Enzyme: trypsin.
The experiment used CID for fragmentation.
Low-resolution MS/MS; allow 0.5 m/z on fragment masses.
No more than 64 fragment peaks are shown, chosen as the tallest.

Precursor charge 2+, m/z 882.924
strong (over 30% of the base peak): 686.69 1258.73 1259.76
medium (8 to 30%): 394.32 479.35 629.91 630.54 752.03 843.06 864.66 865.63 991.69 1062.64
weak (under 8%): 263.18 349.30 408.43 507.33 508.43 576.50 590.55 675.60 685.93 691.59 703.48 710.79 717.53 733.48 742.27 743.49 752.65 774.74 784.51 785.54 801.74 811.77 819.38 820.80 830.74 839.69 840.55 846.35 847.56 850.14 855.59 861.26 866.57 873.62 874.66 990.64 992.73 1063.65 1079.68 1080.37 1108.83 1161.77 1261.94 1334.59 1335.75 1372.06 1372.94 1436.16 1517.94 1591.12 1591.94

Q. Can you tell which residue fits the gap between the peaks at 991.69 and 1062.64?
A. For a gap of 70.95, the match is alanine (A), with residue mass 71.04.

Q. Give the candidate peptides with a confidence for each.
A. YVMLPVAD(+57.02)QDQC(+57.02)IR
Match confidence: highly likely

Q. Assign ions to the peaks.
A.
y10 1258.73
y10 iso1 1259.76
y11++ 686.69
y12++ 752.03
y8 1062.64
y10++ 629.91
a4 479.35
y7 991.69
b3 394.32
b6 703.48
b7 774.74
b4 507.33
y7 iso1 992.73
y6 819.38
y8 iso1 1063.65
a6 675.60
b2 263.18
y5 691.59

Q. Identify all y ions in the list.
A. y5, y6, y7, y8, y10, y11 and y12.

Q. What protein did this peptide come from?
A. Haptoglobin (HP, P00738), residues 298 to 311.

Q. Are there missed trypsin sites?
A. Missed cleavages: none.